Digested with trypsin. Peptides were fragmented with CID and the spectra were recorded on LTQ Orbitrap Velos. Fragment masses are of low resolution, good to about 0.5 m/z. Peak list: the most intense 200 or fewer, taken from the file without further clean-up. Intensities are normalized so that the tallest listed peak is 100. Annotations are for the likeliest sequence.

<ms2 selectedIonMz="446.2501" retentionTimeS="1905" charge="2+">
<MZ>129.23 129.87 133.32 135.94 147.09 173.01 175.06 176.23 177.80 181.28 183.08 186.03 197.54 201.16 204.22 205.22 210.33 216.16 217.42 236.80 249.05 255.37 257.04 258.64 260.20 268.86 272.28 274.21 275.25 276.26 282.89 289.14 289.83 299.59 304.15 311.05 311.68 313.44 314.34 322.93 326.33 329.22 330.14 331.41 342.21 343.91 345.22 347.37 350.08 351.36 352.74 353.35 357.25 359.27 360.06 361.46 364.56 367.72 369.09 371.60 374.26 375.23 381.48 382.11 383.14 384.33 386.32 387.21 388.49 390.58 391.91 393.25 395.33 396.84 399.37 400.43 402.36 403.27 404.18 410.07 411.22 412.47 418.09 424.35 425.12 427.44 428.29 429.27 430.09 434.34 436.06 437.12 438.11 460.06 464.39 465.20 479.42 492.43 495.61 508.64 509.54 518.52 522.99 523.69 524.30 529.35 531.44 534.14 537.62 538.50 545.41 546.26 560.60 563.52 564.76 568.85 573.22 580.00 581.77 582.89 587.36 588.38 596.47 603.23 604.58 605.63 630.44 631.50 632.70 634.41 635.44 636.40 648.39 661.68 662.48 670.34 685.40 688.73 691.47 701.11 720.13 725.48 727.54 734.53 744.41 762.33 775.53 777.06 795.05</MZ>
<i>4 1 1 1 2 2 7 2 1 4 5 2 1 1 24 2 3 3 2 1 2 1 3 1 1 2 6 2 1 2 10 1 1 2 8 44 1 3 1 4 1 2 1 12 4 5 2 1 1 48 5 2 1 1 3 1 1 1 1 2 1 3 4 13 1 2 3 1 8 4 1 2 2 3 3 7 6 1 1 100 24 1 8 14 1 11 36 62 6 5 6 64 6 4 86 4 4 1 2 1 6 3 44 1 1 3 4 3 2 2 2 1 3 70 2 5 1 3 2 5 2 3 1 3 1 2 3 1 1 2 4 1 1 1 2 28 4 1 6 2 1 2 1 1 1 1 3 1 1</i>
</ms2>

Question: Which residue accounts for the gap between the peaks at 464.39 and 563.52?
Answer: The residue mass of valine (V) is 99.07, which matches the gap of 99.13.

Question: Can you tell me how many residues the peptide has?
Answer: Its length is 9 residues.

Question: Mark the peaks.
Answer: 129.23 -> y1-18, 183.08 -> b2-18, 204.22 -> y2, 329.22 -> b4, 351.36 -> y3, 382.11 -> y8^2+, 428.29 -> b5, 437.12 -> p-18^2+, 464.39 -> y4, 465.20 -> y4 M+1, 563.52 -> y5, 634.41 -> y6, 670.34 -> b7-18, 691.47 -> y7

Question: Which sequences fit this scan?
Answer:
- EAGAVLFGK, 99%

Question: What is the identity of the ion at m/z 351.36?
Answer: Assignment for m/z 351.36: y3, i.e. the last 3 residues (FGK), charge 1+.